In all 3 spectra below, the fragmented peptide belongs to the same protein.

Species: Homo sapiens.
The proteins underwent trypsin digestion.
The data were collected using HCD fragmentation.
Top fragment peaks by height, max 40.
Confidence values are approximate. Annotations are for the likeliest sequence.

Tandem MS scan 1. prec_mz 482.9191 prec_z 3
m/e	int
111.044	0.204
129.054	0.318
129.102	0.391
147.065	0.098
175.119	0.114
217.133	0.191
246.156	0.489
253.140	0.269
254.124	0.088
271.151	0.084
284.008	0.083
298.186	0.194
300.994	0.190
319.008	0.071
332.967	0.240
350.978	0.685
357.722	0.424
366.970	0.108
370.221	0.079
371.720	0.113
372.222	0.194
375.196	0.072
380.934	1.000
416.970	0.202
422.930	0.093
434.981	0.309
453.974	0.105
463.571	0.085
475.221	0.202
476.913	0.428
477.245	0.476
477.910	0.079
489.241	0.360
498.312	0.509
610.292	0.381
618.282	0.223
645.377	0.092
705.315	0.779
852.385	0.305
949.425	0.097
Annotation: y1+ at 175.119; y2+ at 246.156; y3+ at 375.196; y4+ at 489.241; y5+ at 618.282; y6+ at 705.315; y7+ at 852.385; y8++ at 475.221; b2+ at 271.151; b3+ at 370.221; b4+ at 498.312; b5++ at 298.186; b6++ at 371.720; b2-H2O+ at 253.140; b2-NH3+ at 254.124; parent-H2O+++ at 476.913; parent-NH3+++ at 477.245
Best match: NRVKPFSENEAR [99%]

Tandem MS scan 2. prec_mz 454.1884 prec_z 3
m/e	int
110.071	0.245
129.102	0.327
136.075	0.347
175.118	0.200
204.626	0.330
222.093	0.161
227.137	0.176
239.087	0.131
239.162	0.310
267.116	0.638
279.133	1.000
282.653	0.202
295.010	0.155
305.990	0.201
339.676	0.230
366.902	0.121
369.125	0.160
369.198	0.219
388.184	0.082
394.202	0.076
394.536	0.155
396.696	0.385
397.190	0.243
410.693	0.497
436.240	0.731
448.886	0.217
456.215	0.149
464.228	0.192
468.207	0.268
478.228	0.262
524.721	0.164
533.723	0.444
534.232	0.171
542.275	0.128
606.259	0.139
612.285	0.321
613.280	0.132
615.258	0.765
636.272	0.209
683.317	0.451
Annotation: y1+ at 175.118; y3+ at 369.198; y5+ at 612.285; y6+ at 683.317; y7++ at 410.693; y8++ at 468.207; y9++ at 533.723; y10++ at 615.258; y9-H2O++ at 524.721; y10-H2O++ at 606.259; a2+ at 267.116; immonium H at 110.071; immonium Y at 136.075
Best match: MYMDHANEGHR [99%]

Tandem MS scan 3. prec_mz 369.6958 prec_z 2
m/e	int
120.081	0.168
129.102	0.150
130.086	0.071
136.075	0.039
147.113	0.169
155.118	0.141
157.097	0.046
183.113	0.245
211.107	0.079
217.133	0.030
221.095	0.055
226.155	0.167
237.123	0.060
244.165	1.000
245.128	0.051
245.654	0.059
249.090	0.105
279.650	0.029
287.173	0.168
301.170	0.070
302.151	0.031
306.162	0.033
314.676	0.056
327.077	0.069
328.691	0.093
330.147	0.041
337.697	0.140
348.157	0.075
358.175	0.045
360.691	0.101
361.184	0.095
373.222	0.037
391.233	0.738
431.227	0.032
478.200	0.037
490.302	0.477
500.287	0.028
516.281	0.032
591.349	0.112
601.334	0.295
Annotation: y1+ at 147.113; y2+ at 244.165; y3+ at 391.233; y4+ at 490.302; y4++ at 245.654; y5+ at 591.349; b2+ at 249.090; b3+ at 348.157; y1-H2O+ at 129.102; y1-NH3+ at 130.086; y2-H2O+ at 226.155; y3-H2O+ at 373.222; y5-H2O++ at 287.173; b3-H2O+ at 330.147; b4-CH4SO+ at 431.227; a2+ at 221.095; parent-CH4SO++ at 337.697; parent-H2O++ at 360.691; parent-NH3++ at 361.184; internal FP-CO at 217.133; internal FP at 245.128; immonium F at 120.081
Best match: M(ox)TVFPK [99%]

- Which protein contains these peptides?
  Serine/threonine-protein kinase PLK4 (PLK4, O00444).

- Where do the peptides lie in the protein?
  NRVKPFSENEAR (103-114), MTVFPK (322-327), MYMDHANEGHR (767-777).

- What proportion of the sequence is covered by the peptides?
  Coverage by residue: 29 of 970 (3%).